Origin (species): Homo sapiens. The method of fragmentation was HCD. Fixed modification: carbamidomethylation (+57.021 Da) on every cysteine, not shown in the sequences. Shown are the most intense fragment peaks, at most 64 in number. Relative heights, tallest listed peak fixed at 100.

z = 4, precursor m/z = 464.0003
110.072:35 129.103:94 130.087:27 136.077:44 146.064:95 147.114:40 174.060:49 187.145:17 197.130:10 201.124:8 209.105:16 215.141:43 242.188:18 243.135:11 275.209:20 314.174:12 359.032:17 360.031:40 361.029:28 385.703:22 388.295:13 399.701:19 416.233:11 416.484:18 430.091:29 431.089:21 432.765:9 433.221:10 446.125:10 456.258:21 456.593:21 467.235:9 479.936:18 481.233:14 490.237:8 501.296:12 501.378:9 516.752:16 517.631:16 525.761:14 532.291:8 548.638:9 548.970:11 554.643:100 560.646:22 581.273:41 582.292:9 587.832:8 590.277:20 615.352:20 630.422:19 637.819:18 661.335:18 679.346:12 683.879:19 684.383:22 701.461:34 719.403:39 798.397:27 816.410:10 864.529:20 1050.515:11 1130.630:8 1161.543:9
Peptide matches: {"[Acetyl]-MELAHVEHYAELLKK": 0.99}
Formula: C84H133N21O24S
Calculated mass: 1851.9553 Da
Precursor mass error: +9.0 ppm
Bond coverage: 14 of 14
Precursor neutral mass: 1851.972 Da
Interpreted peaks: {"147.11": "y1+", "275.21": "y2+", "388.30": "y3+", "501.38": "y4+", "630.42": "y5+", "701.46": "y6+", "864.53": "y7+", "432.77": "y7++", "501.30": "y8++", "1130.63": "y9+", "615.35": "y10++", "683.88": "y11++", "456.26": "y11+++", "719.40": "y12++", "479.94": "y12+++", "517.63": "y13+++", "560.65": "y14+++", "174.06": "b1+", "129.10": "y1-H2O+", "130.09": "y1-NH3+", "146.06": "a1+", "209.11": "int(AH)", "215.14": "int(EL-CO)", "242.19": "int(LK)", "243.14": "int(EL)", "314.17": "int(ELA)", "110.07": "immonium H", "136.08": "immonium Y", "456.59": "y11+++ 13C", "684.38": "y11++ 13C"}